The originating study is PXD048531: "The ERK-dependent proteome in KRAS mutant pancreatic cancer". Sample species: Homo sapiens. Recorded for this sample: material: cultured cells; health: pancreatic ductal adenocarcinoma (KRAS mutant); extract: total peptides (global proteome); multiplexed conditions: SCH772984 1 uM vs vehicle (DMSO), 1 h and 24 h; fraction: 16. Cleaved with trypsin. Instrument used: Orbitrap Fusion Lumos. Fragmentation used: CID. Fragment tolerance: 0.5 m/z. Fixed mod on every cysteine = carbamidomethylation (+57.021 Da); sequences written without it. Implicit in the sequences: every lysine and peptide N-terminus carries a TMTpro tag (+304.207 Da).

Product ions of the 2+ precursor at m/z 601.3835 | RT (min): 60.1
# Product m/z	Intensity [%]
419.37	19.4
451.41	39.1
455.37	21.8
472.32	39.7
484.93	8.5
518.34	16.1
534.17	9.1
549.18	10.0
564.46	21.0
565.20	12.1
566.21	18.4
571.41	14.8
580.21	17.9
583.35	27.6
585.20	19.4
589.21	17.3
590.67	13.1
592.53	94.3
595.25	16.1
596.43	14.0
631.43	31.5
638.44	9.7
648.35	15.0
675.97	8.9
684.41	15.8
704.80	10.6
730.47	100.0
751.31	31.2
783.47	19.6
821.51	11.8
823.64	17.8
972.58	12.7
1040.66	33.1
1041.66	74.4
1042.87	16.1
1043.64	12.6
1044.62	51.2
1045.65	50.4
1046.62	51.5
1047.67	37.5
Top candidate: NVLVPLSR
Assignment confidence: highly likely
Modifications: only the fixed ones
Elemental formula: C48[13C]7H97N13[15N]2O14
Calculated mass: 1200.7515 Da
Precursor error: +0.8 ppm
Explained intensity: 33%
Bonds covered: 4 of 7
Source protein: Zinc finger protein 800 (ZNF800, Q2TB10)
Measured neutral mass: 1200.752 Da
Stretches of unproven order: P5-R8
Assigned peaks: 419.37 = b1, 472.32 = y4, 518.34 = b2, 571.41 = y5, 592.53 = p-18^2+, 631.43 = b3, 684.41 = y6, 730.47 = b4, 783.47 = y7